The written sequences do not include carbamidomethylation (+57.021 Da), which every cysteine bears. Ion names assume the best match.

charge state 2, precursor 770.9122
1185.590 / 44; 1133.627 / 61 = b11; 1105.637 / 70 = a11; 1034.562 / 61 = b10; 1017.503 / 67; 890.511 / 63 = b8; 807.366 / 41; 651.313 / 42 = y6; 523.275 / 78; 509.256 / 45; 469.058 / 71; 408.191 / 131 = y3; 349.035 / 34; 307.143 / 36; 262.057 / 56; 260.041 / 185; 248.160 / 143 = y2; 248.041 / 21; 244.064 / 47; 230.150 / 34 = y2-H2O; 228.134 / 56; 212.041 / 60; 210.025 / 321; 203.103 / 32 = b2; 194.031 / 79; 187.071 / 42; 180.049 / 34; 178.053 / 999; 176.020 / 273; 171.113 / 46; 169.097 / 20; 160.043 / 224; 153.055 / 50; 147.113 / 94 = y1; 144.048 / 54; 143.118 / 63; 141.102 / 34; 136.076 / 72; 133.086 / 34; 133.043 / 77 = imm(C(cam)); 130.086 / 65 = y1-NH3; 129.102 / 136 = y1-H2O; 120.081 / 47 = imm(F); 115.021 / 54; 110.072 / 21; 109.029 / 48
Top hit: TTVFRSVVSGVCTK (0.90)
Mods: only the fixed ones; Error: +1.3 ppm; Matched intensity: 24%; Cleavages seen: 6 of 13; Precursor neutral mass: 1539.810 Da; Order not fixed by the main ion series: V3-V8, S9-G10

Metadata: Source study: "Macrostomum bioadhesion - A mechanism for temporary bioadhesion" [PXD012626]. Sample species: Macrostomum lignano. Recorded for this sample: strain: DV1; material: adhesive footprints. The protein sample was treated with trypsin for digestion. Mass spectrometer: Q Exactive. Fragmentation method: HCD.